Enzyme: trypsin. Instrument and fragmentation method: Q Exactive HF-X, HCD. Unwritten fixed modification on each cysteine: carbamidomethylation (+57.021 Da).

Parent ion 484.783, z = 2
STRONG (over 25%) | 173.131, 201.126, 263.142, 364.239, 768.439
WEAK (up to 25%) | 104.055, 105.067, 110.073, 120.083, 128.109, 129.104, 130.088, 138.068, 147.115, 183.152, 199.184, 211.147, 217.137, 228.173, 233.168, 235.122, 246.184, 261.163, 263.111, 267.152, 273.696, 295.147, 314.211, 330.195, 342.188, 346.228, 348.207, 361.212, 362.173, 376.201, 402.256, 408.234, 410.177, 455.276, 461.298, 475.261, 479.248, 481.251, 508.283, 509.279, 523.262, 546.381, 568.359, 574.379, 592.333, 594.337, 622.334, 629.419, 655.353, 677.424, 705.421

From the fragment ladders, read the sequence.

Precursor neutral mass is 967.551 Da (m/z 484.783, charge state 2+).

For the y series, read from the C-terminus and start from water plus a proton (19.018):
y1 147.115: +128.097 = K
y2 246.184: +99.069 = V
y3 361.212: +115.028 = D
y4 508.283: +147.071 = F
y5 655.353: +147.070 = F
y6 768.439: +113.086 = L/I
Whole peptide (MH+) minus the last y ion: 200.12 = a gap, perhaps L/I + S, or T + V

b series, reading in from the N-terminus, initial value a proton (1.007):
b2 201.126: +200.119 = a gap, perhaps L/I + S, or T + V
b3 314.211: +113.085 = L/I

So far the sequence reads [200.119 Da]LFFDVK, with masses in place of the unread parts. I and L are not distinguished.

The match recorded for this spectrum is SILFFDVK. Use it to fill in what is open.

200.119: SI, 200.116 by calculation
Calculated mass 967.538 Da; observed 967.551 Da.

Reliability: secure, 99%
Peak assignments: y1 at 147.115; y2 at 246.184; y3 at 361.212; y4 at 508.283; y5 at 655.353; y6 at 768.439; b2 at 201.126; b3 at 314.211; y1-H2O at 129.104; y1-NH3 at 130.088; y2-H2O at 228.173; a2 at 173.131; internal LF-CO at 233.168; internal LF at 261.163; internal FF-CO at 267.152; internal FF at 295.147; internal FDV at 362.173; internal LFF at 408.234; internal FFD at 410.177; internal LFFD at 523.262; imm. F at 120.083